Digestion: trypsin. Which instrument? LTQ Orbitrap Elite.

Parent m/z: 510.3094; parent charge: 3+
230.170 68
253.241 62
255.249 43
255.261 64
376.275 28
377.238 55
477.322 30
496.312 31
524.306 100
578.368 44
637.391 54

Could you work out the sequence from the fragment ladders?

Taking the precursor at m/z 510.3094 with its charge of 3+, we get a neutral mass of 1527.906 Da.

y series, read from the C-terminus, starting from water plus a proton (19.018):
y1 376.275: +357.257 = K(+229.16)
y2 477.322: +101.047 = T
y3 578.368: +101.046 = T
The last y ion falls 950.55 short of MH+, which corresponds to a gap, not read here

Stepping through the b ions from the N-terminus, beginning from a proton (1.007):
b1 377.238: +376.231 = F with the terminal +229.16
b2 524.306: +147.068 = F
b3 637.391: +113.085 = L/I

Joining the ladders at b 637.391 and y 578.368: 314.16 = a gap, not read here

Reading, N- to C-terminus: (+229.16)-FFL{314.16}TTK(+229.16) (unresolved stretches are given as masses). L is written for L/I.

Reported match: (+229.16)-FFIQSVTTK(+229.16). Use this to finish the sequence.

QSV accounts for the 314.16 gap (calc. 314.159).
Total: 1527.907 Da calculated, 1527.906 Da from the precursor.

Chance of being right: 99%
Labelled peaks:
376.275	y1
477.322	y2
578.368	y3
377.238	b1
524.306	b2
637.391	b3
496.312	a2
230.170	cleaved tag